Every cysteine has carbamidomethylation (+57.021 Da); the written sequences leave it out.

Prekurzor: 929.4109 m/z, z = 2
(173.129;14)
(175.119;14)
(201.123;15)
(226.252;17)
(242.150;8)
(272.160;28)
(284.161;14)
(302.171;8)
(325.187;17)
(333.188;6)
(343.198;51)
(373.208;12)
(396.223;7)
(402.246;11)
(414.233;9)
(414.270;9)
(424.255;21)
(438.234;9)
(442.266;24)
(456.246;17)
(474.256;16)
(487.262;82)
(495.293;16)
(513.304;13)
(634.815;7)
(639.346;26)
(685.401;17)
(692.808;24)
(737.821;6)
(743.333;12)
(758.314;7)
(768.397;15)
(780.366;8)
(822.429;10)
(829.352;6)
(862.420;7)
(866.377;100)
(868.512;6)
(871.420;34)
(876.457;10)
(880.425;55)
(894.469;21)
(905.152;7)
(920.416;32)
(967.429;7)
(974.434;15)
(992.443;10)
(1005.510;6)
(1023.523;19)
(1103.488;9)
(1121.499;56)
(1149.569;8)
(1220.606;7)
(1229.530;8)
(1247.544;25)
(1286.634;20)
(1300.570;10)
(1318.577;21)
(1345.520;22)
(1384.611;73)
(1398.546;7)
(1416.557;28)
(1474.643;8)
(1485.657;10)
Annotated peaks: 175.12 y1 +R; 333.19 y3 +SA; 487.26 y5 +PG; 866.38 y8 +PTT[Phospho]; 967.43 y9 +T; 1121.50 y11 +PG; 1345.52 y13 +GS[Phospho]; 1416.56 y14 +A; 758.31 y15++ +V; 829.35 y17++ +AA; 201.12 b2 +TV; 272.16 b3 +A; 343.20 b4 +A; 442.27 b5 +V; 513.30 b6 +A; 992.44 b11; 768.40 y8-H3PO4; 1023.52 y11-H3PO4; 1103.49 y11-H2O; 1247.54 y13-H3PO4; 1318.58 y14-H3PO4; 1398.55 y14-H2O; 780.37 y17-H3PO4++; 325.19 b4-H2O; 424.26 b5-H2O; 495.29 b6-H2O; 639.35 b8-H3PO4; 894.47 b11-H3PO4; 974.43 b11-H2O; 173.13 a2; 414.27 a5; 880.43 p-H3PO4++; 242.15 int. VAA
Putative peptide: TVAAVAGS[Phospho]PGTPTT[Phospho]PGSAR (0.85) or TVAAVAGS[Phospho]PGTPT[Phospho]TPGSAR (0.15)
Positional isomers that this scan does not fully resolve.
Elemental formula: C71H122N22O32P2 | Monoisotopic mass: 1856.8071 Da | Matched intensity: 64% | Backbone bonds with an ion: 11 of 18 | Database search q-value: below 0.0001

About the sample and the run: The sample was obtained from Arabidopsis thaliana. The sample: strain: Col-0; genotype: wild type; material: root; treatment: abscisic acid (ABA); dose: 50 µM; time: 0 min; extract: phosphopeptide enrichment (HAMMOC). Proteins were cut into peptides with trypsin. Mass spectrometer: Q Exactive. Fragmentation method: HCD.